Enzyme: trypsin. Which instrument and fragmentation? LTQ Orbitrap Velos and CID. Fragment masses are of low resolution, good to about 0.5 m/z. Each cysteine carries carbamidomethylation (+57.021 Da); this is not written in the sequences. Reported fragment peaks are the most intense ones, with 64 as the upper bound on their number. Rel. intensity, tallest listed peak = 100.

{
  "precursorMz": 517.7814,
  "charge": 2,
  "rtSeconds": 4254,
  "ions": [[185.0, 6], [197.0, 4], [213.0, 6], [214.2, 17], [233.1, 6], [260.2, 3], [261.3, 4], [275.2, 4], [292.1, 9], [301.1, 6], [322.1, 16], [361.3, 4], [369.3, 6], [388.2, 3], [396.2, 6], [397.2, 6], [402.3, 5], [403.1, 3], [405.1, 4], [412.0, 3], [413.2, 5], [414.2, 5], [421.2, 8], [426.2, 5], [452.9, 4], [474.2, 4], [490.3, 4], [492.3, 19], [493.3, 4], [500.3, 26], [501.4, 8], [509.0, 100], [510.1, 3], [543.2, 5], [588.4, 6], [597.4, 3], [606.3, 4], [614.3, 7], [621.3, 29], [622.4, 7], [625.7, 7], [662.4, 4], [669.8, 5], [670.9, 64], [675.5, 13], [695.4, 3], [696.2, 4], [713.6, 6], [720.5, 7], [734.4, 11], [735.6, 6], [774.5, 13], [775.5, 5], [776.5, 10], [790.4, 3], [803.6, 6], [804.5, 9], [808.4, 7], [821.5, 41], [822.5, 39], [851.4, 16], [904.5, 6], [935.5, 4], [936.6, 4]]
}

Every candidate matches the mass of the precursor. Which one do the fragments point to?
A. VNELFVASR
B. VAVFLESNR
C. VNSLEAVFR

Answer: C
Matched fragment ions of the b and y series: 3 for A, 1 for B and 13 for C.

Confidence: 99%
Assigned peaks: 509.0: precursor-H2O++, 821.5: y7+, 621.3: y5+, 492.3: y4+, 214.2: b2+, 322.1: y2+, 734.4: y6+, 804.5: y7-NH3+, 421.2: y3+, 622.4: y5+ isotope, 614.3: b6+, 301.1: b3+, 397.2: b4-NH3+, 396.2: b4-H2O+, 543.2: b5+, 935.5: y8+, 493.3: y4+ isotope, 696.2: b7-NH3+, 197.0: b2-NH3+, 695.4: b7-H2O+